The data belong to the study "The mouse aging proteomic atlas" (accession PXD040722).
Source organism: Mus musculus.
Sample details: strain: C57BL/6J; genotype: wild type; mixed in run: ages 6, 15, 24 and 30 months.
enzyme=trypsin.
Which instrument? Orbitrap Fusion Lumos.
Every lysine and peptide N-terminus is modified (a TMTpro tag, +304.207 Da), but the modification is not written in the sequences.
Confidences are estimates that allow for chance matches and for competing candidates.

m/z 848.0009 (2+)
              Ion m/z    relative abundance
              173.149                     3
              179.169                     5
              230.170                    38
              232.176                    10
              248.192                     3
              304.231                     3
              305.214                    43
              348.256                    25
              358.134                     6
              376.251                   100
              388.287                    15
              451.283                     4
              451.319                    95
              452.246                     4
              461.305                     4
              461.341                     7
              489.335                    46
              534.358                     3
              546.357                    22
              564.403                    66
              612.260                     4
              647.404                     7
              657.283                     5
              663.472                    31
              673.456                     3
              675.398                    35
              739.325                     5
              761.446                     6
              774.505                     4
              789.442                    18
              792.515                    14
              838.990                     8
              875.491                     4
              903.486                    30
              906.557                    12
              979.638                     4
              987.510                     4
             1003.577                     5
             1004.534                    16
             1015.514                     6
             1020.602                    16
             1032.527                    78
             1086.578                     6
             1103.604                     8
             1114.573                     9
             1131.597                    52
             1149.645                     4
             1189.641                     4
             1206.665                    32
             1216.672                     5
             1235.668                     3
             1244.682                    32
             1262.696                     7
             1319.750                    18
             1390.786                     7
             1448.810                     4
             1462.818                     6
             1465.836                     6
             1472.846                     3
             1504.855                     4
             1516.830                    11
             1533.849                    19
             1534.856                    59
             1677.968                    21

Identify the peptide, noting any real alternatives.
ALGENNEVLK
Confidence in the match: high

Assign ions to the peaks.
451.319,y(1) +K
564.403,y(2) +L
663.472,y(3) +V
792.515,y(4) +E
906.557,y(5) +N
1020.602,y(6) +N
1149.645,y(7) +E
1206.665,y(8) +G
1319.750,y(9) +L
376.251,b(1) +A
489.335,b(2) +L
546.357,b(3) +G
675.398,b(4) +E
789.442,b(5) +N
903.486,b(6) +N
1032.527,b(7) +E
1131.597,b(8) +V
1244.682,b(9) +L
774.505,y(4)-18
1003.577,y(6)-17
1189.641,y(8)-17
1114.573,b(8)-17
348.256,a(1)
461.341,a(2)
647.404,a(4)
761.446,a(5)
875.491,a(6)
1004.534,a(7)
1103.604,a(8)
838.990,parent-18(2+)
358.134,internal-ENN
305.214,tag ion

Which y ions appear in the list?
y1, y2, y3, y4, y5, y6, y7, y8 and y9.

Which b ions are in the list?
b1, b2, b3, b4, b5, b6, b7, b8 and b9.